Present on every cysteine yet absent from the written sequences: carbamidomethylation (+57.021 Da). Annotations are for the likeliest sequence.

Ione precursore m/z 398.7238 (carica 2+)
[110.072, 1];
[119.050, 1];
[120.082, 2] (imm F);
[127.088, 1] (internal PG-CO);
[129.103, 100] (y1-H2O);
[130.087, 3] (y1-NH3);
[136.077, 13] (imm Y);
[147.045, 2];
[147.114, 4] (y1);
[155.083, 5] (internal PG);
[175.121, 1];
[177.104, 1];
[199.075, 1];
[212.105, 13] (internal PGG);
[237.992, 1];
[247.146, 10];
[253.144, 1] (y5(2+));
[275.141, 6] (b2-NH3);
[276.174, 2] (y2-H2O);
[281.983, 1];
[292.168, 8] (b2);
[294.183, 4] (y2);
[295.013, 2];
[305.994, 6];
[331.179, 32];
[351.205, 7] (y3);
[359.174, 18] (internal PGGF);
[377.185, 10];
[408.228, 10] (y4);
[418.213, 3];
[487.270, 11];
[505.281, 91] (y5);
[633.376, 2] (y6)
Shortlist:
#1 YKPGGFK, confident
Modifications: none
Chemical formula: C39H57N9O9
Precursor mass error: +6.4 ppm
Bond coverage: 6 of 6
Species: Homo sapiens
Order not shown by the fragments: none

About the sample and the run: The sample derives from Homo sapiens. MS/MS fragmentation: HCD.